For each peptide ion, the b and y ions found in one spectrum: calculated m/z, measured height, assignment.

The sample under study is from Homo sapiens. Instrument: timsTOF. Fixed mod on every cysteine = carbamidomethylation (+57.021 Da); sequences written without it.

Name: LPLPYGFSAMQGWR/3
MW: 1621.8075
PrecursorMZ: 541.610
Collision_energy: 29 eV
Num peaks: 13
361.20 69 y2
418.20 100 y7++
418.22 68 y3
421.28 89 b4
546.28 43 y4
641.37 39 b6
677.32 66 y5
706.84 48 y12++
748.36 59 y6
835.39 75 y7
875.47 42 b8
946.50 82 b9
1205.60 53 b11

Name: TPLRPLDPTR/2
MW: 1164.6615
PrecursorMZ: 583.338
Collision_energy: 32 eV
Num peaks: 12
199.11 24 b2
276.17 23 y2
312.19 18 b3
373.22 100 y3
468.29 19 b4
488.25 22 y4
601.33 18 y5
678.43 14 b6
698.38 22 y6
793.46 76 b7
890.51 7 b8
991.56 20 b9

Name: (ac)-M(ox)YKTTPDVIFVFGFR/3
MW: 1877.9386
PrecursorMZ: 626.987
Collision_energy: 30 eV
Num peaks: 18
342.16 72 b5++
379.21 100 y3
481.21 41 b3
497.73 83 b8++
526.28 96 y4
554.27 83 b9++
625.35 35 y5
627.81 60 b10++
649.35 22 y11++
683.31 71 b5
772.41 76 y6
885.50 48 y7
895.39 26 b7
994.46 28 b8
1099.59 29 y9
1107.54 17 b9
1254.61 20 b10
1353.68 26 b11

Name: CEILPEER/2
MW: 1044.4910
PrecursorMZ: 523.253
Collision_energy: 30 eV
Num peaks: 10
290.08 22 b2
304.16 24 y2
403.16 25 b3
433.20 21 y3
516.25 15 b4
530.26 100 y4
643.34 85 y5
756.43 66 y6
871.39 12 b7
885.47 23 y7

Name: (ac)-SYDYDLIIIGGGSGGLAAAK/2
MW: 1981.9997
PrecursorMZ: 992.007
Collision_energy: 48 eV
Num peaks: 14
360.22 100 y4
530.33 20 y6
571.20 48 b4
587.35 36 y7
686.23 67 b5
731.40 38 y9
788.43 45 y10
799.31 32 b6
845.45 37 y11
912.40 60 b7
958.53 46 y12
1025.48 48 b8
1071.62 41 y13
1184.70 54 y14

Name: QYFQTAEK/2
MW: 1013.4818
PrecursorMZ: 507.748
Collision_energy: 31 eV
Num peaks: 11
276.16 40 y2
292.13 39 b2
347.19 100 y3
439.20 18 b3
448.24 88 y4
576.30 27 y5
668.30 48 b5
723.37 60 y6
739.34 29 b6
868.38 22 b7
886.43 40 y7

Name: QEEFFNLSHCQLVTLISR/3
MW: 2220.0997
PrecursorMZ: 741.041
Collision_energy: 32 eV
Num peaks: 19
375.24 27 y3
387.15 55 b3
488.32 40 y4
534.22 48 b4
589.37 52 y5
613.84 34 y10++
657.35 83 y11++
681.29 56 b5
688.44 40 y6
713.90 69 y12++
767.34 100 b12++
770.92 63 y13++
795.33 16 b6
801.52 26 y7
816.88 68 b13++
844.45 75 y14++
917.99 42 y15++
929.58 20 y8
982.51 35 y16++

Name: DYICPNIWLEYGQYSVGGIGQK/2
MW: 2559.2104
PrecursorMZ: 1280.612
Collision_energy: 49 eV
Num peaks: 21
279.10 26 b2
332.19 54 y3
445.28 29 y4
502.30 22 y5
552.21 100 b4
559.32 51 y6
658.39 26 y7
745.42 13 y8
763.31 32 b6
876.39 20 b7
908.48 21 y9
1036.54 13 y10
1062.47 17 b8
1093.56 20 y11
1175.56 22 b9
1256.63 19 y12
1304.60 22 b10
1385.67 10 y13
1498.75 34 y14
1652.74 15 b13
1684.83 37 y15

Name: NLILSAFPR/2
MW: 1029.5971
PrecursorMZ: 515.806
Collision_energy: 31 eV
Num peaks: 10
228.13 25 b2
272.17 20 y2
341.22 64 b3
419.24 16 y3
454.30 17 b4
490.28 55 y4
577.31 51 y5
690.39 100 y6
803.48 9 y7
916.56 18 y8

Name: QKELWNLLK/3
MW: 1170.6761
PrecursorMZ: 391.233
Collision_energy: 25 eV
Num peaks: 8
260.20 100 y2
373.28 31 y3
487.32 30 y4
499.29 30 b4
673.40 35 y5
685.37 55 b5
786.49 29 y6
915.53 52 y7

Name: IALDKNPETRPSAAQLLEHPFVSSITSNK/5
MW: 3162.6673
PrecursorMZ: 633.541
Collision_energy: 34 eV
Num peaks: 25
348.19 51 y3
413.24 28 b4
449.24 53 y4
540.29 84 y10++
541.33 71 b5
562.32 55 y5
608.82 97 y11++
649.35 36 y6
655.38 18 b6
697.38 55 b13++
729.88 47 y13++
736.38 63 y7
786.43 100 y14++
796.92 80 b15++
835.45 67 y8
850.45 38 y15++
853.47 83 b16++
921.49 26 y17++
974.53 50 b18++
982.52 39 y9
1079.57 23 y10
1138.62 16 b10
1216.63 54 y11
1255.16 32 y23++
1458.76 26 y13

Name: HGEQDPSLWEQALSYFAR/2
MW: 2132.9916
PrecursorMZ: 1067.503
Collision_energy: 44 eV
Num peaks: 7
452.19 93 b4
567.22 89 b5
756.40 44 y6
864.38 67 b8
1179.51 35 b10
1307.57 50 b11
1567.79 100 y13